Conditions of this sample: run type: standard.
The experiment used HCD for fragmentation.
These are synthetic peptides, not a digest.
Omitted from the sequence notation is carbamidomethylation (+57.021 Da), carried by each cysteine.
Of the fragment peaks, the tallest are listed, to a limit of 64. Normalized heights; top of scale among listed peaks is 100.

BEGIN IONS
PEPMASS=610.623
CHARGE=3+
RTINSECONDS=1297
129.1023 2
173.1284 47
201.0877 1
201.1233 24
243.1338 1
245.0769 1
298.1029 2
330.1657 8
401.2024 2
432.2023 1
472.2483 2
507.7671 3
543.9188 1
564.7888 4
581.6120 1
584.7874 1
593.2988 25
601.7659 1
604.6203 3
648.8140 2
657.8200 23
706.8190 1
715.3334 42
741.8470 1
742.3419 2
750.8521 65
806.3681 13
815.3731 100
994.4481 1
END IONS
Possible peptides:
* SLEADEGNANIQRPCR (confidence 99%)
Modifications: only the fixed ones; Molecular formula: C72H120N26O28S; Theoretical neutral mass: 1828.8486 Da; Backbone bonds with an ion: 10 of 15; Observed mass: 1828.847 Da
Annotation:
a2	173.1284
int EA	201.0877
b2	201.1233
int LE	243.1338
int DE	245.0769
b3	330.1657
b4	401.2024
y3	432.2023
y7²⁺	472.2483
y8²⁺	507.7671
y14³⁺	543.9188
y9²⁺	564.7888
y15³⁺	581.6120
y10-NH3²⁺	584.7874
y10²⁺	593.2988
parent-H2O³⁺	604.6203
y11-H2O²⁺	648.8140
y11²⁺	657.8200
y12-NH3²⁺	706.8190
y12²⁺	715.3334
y13-H2O²⁺	741.8470
y13-NH3²⁺	742.3419
y13²⁺	750.8521
y14-H2O²⁺	806.3681
y14²⁺	815.3731